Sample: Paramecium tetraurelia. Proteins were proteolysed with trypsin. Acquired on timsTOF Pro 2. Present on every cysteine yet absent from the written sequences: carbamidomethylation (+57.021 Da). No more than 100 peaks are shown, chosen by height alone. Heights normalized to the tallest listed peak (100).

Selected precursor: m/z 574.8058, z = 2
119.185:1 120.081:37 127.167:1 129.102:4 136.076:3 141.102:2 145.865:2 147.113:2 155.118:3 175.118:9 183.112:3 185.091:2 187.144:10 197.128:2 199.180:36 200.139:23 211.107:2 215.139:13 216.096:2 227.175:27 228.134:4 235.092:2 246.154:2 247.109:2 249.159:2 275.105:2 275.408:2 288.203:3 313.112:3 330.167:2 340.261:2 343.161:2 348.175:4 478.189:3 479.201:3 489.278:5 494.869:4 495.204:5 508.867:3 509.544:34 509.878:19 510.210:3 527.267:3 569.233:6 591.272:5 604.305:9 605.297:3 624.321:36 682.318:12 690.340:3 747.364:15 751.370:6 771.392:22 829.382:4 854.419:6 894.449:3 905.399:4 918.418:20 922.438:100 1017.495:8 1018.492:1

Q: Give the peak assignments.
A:
| m/z | ion |
|---|---|
| 175.118 | y1 +R |
| 288.203 | y2 +L |
| 489.278 | y4 +SN |
| 604.305 | y5 +D |
| 751.370 | y6 +F |
| 922.438 | y8 +GN |
| 227.175 | b2 +LI |
| 747.364 | b7 |
| 199.180 | a2 |
| 120.081 | imm. F |

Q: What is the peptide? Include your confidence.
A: LIGNFDSNLR, 99%
Likely interfering peptide: NLDSQFVM(+15.99)FPSGHAR, 3+, precursor 574.61. Ions: b2 228.134, y2 246.154, b3 343.161, y5 527.267, y6 624.321, y7 771.392, y8 918.418, y9 1017.495